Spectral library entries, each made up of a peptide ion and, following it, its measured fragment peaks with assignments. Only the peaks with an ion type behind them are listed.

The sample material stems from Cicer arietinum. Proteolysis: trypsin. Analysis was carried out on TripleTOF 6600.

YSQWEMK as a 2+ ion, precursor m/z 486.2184
136.0758 100 imm(Y)
147.1105 9 y1
216.0979 4 internal SQ
223.1081 28 a2
251.1020 19 b2
260.1409 4 y2-H2O
278.1544 16 y2
316.1261 9 internal WE
361.1548 12 b3-H2O
389.1827 7 y3-H2O
402.1779 4 internal SQW
407.1920 8 y3
444.1861 7 internal QWE
531.2145 9 internal SQWE
565.2450 4 b4
576.2447 3 y4-NH3
593.2722 43 y4
703.3190 15 y5-H2O
704.3052 28 y5-NH3
721.3300 43 y5
790.3522 6 y6-H2O
791.3350 8 y6-NH3
808.3638 91 y6
Assignment confidence: 99%

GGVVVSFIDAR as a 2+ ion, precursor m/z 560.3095
120.0802 13 imm(F)
171.1500 17 internal VV-CO
199.1453 13 internal VV
214.1176 30 b3
246.1530 30 y2
285.1915 13 a4
313.1885 35 b4
344.1586 9 y3-NH3
474.2584 9 y4
690.3532 13 y6-H2O
708.3676 100 y6
807.4356 79 y7
906.5001 22 y8
Assignment confidence: 99%

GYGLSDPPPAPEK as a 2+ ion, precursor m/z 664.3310
136.0768 12 imm(Y)
193.0953 31 a2
201.1215 7 internal LS
221.0919 7 b2
278.1176 15 b3
363.2030 25 internal PPPA
368.2059 7 y7++
373.2032 25 y3
541.2997 10 y5
638.3503 18 y6
717.4004 7 y7-H2O
735.4034 100 y7
787.3530 5 b8
955.4559 10 b10
Assignment confidence: 99%

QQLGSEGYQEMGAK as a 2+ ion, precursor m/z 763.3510
240.1018 29 b2-NH3
257.1293 29 b2
275.1686 29 y3
406.2100 43 y4
535.2476 100 y5
754.8490 43 prec-NH3++
883.3924 43 y8
1012.4405 57 y9
1156.5039 57 y11
1269.5897 36 y12
Assignment confidence: 99%